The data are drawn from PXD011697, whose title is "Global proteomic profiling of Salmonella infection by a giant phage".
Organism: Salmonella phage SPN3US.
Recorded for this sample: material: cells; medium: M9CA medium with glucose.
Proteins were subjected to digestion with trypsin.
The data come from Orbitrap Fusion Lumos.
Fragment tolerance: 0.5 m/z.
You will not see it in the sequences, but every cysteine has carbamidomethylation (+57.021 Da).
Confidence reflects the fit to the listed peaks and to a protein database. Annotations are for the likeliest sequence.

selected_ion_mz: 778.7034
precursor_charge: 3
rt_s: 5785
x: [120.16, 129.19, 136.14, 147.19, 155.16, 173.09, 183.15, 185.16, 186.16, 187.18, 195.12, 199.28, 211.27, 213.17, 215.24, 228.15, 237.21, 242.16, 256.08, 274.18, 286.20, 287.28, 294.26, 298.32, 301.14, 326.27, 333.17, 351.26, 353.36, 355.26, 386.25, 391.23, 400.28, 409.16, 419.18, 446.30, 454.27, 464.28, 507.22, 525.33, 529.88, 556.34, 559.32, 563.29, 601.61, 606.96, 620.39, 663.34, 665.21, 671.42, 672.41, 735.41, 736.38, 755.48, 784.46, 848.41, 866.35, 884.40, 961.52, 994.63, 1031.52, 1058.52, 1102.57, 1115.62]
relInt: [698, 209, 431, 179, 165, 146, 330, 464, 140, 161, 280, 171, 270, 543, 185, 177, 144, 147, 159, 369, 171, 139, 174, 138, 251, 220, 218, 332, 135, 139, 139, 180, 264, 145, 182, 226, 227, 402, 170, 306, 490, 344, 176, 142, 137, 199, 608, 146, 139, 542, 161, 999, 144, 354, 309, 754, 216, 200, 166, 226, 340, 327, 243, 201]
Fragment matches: 120.16 is imm. F; 136.14 is imm. Y; 147.19 is y1; 155.16 is b2-H2O; 173.09 is b2; 256.08 is b3-H2O; 274.18 is b3; 294.26 is y2; 333.17 is y3-H2O; 351.26 is y3; 419.18 is b4-H2O; 446.30 is y4-H2O; 464.28 is y4; 529.88 is y10^2+; 563.29 is y5; 620.39 is y6; 735.41 is y7; 736.38 is y7 iso1; 848.41 is y8; 866.35 is b8-H2O; 884.40 is b8; 961.52 is y9; 1058.52 is y10; 1115.62 is y11
Best hit: GDTYN[Deamidated]GQFFTSGPLIDGVLGM[Oxidation]K
Probability correct: 80%
Could also be: GDTYNGQ[Deamidated]FFTSGPLIDGVLGM[Oxidation]K, probability 10%
The doubt is over which residue is modified.
Observed mass: 2333.088 Da